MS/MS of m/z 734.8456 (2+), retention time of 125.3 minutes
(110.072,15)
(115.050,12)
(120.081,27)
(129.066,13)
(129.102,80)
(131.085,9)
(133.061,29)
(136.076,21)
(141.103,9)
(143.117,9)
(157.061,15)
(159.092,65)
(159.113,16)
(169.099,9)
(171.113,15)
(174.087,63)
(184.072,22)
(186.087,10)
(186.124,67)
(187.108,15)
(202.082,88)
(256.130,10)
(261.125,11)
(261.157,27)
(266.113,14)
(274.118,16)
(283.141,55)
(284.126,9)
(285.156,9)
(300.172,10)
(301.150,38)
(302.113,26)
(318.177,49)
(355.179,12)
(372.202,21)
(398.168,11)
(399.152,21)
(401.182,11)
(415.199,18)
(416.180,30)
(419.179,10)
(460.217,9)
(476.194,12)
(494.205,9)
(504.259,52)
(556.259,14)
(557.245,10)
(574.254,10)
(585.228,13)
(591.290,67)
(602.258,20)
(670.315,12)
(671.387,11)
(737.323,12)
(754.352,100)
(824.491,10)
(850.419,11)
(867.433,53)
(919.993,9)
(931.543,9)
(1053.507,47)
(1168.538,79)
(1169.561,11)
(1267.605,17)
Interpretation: NSVDWIYSWGKN [confident, 99%]
Modifications: none; Elemental formula: C68H93N17O20; Calculated monoisotopic mass: 1467.6783 Da; Share of listed intensity explained: 77%; Bond coverage: 10 of 11; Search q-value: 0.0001; Protein match: MICOS complex subunit MIC12 (MIC12, P38341); Residues: 95-106; Taxon: Saccharomyces cerevisiae; Measured neutral mass: 1467.677 Da; Order not shown by the fragments: N1-S2
Fragment matches:
115.050: y1-H2O
133.061: y1
136.076: imm Y
159.092: imm W
159.113: internal SV-CO
169.099: internal SV-H2O
174.087: a2
184.072: b2-H2O
186.124: internal GK
187.108: internal SV
202.082: b2
261.157: y2
274.118: internal SW
283.141: b3-H2O
284.126: b3-NH3
300.172: internal WI
301.150: b3
302.113: internal DW
318.177: y3
372.202: internal WGK
398.168: b4-H2O
399.152: b4-NH3
401.182: internal VDW
415.199: internal DWI
416.180: b4
494.205: internal YSWG
504.259: y4
574.254: y5-NH3
585.228: b5-NH3
591.290: y5
602.258: b5
737.323: y6-NH3
754.352: y6
850.419: y7-NH3
867.433: y7
1053.507: y8
1168.538: y9
1267.605: y10

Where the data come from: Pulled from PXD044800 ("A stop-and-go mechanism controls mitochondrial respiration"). Sample species: Saccharomyces cerevisiae. The study asks how assembly of respiratory complex IV and ATP synthase (complex V) is coordinated in yeast mitochondria, identifying the protein Mra1 as a brake on complex IV assembly. Mitochondria from wild-type and knockout yeast were analysed by complexome profiling (blue-native gel slices) and by differential label-free proteomics of triplicate mitochondrial preparations. Sample details: material: mitochondria. The protein sample was treated with trypsin for digestion. Spectra from Orbitrap Exploris 480.